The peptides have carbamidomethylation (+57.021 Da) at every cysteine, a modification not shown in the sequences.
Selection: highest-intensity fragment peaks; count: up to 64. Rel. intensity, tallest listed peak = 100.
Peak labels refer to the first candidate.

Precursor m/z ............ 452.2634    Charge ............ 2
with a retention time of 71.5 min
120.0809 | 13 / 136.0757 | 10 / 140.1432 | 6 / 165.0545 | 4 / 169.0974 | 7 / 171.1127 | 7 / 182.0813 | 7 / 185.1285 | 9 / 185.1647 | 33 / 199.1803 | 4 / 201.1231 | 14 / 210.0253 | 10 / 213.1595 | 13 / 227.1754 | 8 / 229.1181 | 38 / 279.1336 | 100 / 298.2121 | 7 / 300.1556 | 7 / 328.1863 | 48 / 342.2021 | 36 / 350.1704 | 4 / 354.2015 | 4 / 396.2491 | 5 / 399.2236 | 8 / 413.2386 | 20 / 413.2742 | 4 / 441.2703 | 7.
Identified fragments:
- 182.0813: y1
- 279.1336: y2
- 350.1704: y3
- 213.1595: b2
- 328.1863: b3
- 441.2703: b4
- 185.1647: a2
- 413.2742: a4
- 169.0974: int(AP)
- 185.1285: int(LA)
- 199.1803: int(LL-CO)
- 201.1231: int(ID-CO)
- 227.1754: int(LL)
- 229.1181: int(ID)
- 298.2121: int(LLA)
- 342.2021: int(IDL)
- 413.2386: int(DLLA)
- 136.0757: immonium Y
Proposed sequence: VIDLLAPY - 0.99
Modifications: none
Elemental formula: C44H70N8O12
Monoisotopic mass: 902.5113 Da
Intensity explained: 85%
Backbone bonds with an ion: 6 of 7
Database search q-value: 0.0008
Protein match: ATP synthase subunit beta (atpD, Q31KS4)
Location: 145-152
Protein's organism: Synechococcus elongatus
Precursor neutral mass: 902.512 Da
Termini: one end was not made by the enzyme

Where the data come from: The material is from Synechococcus elongatus PCC 7942 = FACHB-805. Experimental condition: strain: PCC 7942; material: isolated thylakoid membranes; genotype: wild type; medium: BG11; treatment: growth light (40 µmol photons m-2 s-1); time: 14 days. Digest: trypsin. The instrument was Q Exactive.